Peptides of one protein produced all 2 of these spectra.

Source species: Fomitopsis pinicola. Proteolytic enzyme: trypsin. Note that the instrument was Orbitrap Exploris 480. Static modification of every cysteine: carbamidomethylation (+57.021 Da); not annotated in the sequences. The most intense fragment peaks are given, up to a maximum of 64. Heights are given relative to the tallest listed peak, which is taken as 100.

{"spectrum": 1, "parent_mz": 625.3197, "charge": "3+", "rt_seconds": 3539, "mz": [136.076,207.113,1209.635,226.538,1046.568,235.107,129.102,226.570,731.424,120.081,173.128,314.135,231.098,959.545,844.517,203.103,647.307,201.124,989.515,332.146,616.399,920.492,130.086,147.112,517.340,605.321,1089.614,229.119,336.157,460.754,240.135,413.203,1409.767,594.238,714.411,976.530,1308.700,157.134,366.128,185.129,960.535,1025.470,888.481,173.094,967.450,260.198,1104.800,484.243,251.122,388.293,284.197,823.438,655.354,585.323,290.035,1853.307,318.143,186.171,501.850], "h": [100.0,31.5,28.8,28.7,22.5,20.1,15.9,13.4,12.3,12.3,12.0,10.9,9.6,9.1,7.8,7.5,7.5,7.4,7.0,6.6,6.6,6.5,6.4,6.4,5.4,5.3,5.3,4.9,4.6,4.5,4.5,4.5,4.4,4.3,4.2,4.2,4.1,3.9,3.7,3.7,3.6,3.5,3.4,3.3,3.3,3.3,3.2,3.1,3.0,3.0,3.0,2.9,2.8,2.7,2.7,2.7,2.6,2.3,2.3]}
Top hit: YATETVYSDLDVEKLK (almost certain, 99%)
Annotation: 129.102 y(1)-H2O; 130.086 y(1)-NH3; 136.076 imm. Y; 147.112 y(1); 173.094 int(AT); 173.128 int(TV-CO); 201.124 int(TV); 203.103 int(TE-CO); 207.113 a(2); 229.119 int(DL); 231.098 int(TE); 235.107 b(2); 260.198 y(2); 314.135 int(TET-H2O); 318.143 b(3)-H2O; 332.146 int(TET); 336.157 b(3); 366.128 int(YSD); 388.293 y(3); 517.340 y(4); 605.321 y(10)(2+); 616.399 y(5); 647.307 b(6)-H2O; 714.411 y(6)-NH3; 731.424 y(6); 844.517 y(7); 959.545 y(8); 1046.568 y(9); 1209.635 y(10); 1308.700 y(11); 1409.767 y(12)

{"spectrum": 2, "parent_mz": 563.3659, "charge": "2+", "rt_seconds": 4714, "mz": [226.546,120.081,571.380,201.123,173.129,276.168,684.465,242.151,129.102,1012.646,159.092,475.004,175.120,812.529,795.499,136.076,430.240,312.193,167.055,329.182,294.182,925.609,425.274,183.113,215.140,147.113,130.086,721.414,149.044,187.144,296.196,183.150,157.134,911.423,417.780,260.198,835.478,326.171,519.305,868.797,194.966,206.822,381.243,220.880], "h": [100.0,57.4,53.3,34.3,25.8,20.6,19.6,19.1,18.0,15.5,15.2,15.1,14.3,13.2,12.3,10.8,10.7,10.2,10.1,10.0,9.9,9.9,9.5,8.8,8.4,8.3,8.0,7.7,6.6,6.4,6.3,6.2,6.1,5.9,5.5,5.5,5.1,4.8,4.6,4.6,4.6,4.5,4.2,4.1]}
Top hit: ISIQIPTIIK (almost certain, 99%)
Annotation: 129.102 y(1)-H2O; 130.086 y(1)-NH3; 147.113 y(1); 173.129 a(2); 183.113 b(2)-H2O; 201.123 b(2); 260.198 y(2); 294.182 int(IPT-H2O); 296.196 b(3)-H2O; 312.193 int(IPT); 329.182 int(SIQ); 425.274 int(IPTI); 571.380 y(5); 684.465 y(6); 795.499 y(7)-NH3; 812.529 y(7); 925.609 y(8); 1012.646 y(9)

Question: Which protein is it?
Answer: NAD-binding protein (FOMPIDRAFT_156769, S8FB58, Fomitopsis schrenkii).

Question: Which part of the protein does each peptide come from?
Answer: YATETVYSDLDVEKLK (125-140), ISIQIPTIIK (191-200).

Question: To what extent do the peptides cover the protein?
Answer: 26 of its 370 residues (7%).